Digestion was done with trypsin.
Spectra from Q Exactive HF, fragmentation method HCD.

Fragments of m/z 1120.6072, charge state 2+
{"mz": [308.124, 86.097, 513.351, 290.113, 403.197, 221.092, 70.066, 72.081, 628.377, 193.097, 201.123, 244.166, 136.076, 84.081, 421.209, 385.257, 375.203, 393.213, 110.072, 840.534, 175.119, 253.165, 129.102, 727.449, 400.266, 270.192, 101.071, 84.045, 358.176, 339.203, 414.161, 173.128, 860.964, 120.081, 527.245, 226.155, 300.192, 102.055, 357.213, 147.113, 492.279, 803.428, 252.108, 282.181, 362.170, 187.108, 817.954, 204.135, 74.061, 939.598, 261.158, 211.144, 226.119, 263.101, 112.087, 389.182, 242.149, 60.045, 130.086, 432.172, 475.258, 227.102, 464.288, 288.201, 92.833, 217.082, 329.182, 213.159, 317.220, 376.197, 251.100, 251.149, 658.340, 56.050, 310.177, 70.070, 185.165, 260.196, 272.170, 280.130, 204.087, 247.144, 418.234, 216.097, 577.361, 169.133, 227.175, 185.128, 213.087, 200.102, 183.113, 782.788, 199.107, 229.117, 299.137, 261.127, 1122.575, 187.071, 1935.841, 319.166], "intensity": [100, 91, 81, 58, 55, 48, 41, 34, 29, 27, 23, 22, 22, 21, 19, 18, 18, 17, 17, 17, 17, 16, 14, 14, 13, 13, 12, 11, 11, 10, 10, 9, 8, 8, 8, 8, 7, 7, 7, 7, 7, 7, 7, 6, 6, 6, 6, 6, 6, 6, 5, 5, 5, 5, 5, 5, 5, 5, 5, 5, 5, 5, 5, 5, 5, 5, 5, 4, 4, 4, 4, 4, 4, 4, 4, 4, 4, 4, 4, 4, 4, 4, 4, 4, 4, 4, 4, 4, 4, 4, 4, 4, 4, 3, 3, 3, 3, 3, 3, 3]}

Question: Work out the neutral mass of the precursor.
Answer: The expression (m/z − 1.00728) × 2 evaluates to 2239.200 Da.

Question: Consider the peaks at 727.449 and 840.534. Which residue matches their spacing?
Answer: The spacing of 113.085 matches leucine or isoleucine (L/I), whose residue mass is 113.084.

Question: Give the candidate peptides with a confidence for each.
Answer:
#1 GYSLVSGGTDNHLVLVDLRPK [confident, 99%]

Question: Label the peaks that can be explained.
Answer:
immonium S	60.05
immonium P	70.07
immonium V	72.08
immonium T	74.06
immonium K-NH3	84.08
immonium L/I	86.10
immonium H	110.07
immonium R-NH3	112.09
y1-H2O	129.10
y1-NH3	130.09
immonium Y	136.08
y1	147.11
internal SL-CO	173.13
internal SL-H2O	183.11
internal LV-CO	185.17
internal VS	187.11
a2	193.10
internal SL	201.12
internal LV	213.16
internal GGT	216.10
internal TD	217.08
b2	221.09
y2-H2O	226.16
internal DL	229.12
y2	244.17
internal YS	251.10
internal HL	251.15
internal NH	252.11
internal LR	270.19
a3	280.13
internal SLV-H2O	282.18
b3-H2O	290.11
internal SLV	300.19
b3	308.12
internal LVSG	357.21
a4	393.21
y3	400.27
b4-H2O	403.20
b4	421.21
y4	513.35
y5	628.38
y6	727.45
y7	840.53
y16 2+	860.96
y8	939.60

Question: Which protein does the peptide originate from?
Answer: Serine hydroxymethyltransferase, mitochondrial (SHMT2, P34897), residues 369 to 389.